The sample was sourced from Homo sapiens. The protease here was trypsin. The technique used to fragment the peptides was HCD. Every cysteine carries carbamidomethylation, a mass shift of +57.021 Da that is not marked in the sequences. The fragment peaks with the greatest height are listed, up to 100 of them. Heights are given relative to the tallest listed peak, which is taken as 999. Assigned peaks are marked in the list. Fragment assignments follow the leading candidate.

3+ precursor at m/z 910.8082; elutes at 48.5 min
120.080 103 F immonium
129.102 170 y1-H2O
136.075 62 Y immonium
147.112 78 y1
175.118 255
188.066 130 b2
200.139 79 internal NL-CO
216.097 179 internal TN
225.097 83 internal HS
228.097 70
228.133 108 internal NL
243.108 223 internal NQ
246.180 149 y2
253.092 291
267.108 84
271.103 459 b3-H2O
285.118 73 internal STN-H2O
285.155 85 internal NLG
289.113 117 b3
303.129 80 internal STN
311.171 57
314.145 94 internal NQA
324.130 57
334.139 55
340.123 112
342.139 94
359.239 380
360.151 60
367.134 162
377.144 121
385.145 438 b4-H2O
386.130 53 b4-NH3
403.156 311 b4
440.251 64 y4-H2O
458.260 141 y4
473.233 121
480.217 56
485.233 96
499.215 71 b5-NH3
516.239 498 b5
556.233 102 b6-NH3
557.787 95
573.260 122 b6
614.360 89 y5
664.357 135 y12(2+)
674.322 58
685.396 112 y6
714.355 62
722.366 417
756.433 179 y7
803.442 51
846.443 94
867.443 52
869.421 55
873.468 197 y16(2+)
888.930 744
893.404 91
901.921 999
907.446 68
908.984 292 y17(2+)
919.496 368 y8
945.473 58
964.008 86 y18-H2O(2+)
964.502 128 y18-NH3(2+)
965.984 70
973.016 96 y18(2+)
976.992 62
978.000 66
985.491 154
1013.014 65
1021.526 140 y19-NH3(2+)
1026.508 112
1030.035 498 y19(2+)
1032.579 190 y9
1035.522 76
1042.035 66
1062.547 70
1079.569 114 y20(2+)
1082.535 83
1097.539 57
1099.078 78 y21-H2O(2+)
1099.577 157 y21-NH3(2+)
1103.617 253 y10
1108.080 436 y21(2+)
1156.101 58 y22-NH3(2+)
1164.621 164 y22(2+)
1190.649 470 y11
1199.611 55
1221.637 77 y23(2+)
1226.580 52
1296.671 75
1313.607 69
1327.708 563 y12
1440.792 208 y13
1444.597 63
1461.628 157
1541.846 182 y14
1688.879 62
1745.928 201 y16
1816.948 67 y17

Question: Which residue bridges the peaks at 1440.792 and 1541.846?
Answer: Measured gap 101.054 versus residue mass 101.048: a match to threonine (T).

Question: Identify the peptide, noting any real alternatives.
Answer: [Carbamyl]-GSTNLGVNQAGFTLHSAIYAARPDVK
Probability correct: 99%

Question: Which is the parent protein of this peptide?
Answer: Alpha-adducin (ADD1, P35611), residues 210 to 235.